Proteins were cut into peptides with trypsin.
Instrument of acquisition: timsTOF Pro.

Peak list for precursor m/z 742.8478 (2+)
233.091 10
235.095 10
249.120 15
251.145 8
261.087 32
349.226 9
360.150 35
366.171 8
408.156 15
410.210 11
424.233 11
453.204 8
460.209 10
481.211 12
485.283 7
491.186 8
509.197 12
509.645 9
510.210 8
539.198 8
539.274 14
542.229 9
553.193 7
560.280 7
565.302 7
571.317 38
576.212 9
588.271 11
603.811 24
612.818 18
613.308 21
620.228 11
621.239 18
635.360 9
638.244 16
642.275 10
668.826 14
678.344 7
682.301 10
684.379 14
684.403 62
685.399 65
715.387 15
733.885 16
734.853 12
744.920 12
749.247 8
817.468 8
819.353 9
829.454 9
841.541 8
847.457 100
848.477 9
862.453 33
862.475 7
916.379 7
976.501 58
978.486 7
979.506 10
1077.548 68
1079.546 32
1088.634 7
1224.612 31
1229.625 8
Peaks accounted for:
  233.091 a2
  249.120 internal FT
  261.087 b2
  408.156 b3
  424.233 y7^2
  491.186 b4-H2O
  509.197 b4
  539.274 y9^2
  571.317 y5
  603.811 y10-H2O^2
  612.818 y10^2
  620.228 b5-H2O
  638.244 b5
  668.826 y11-NH3^2
  684.403 y6
  829.454 y7-H2O
  847.457 y7
  976.501 y8
  1077.548 y9
  1224.612 y10
Peptide matches:
1) MEFTEYISSHIK	firm
Modifications: none; Molecular formula: C67H101N15O21S; Calculated mass: 1483.7017 Da; Precursor error: -13.9 ppm; Residues whose order the peaks leave open: M1-E2, S8-K12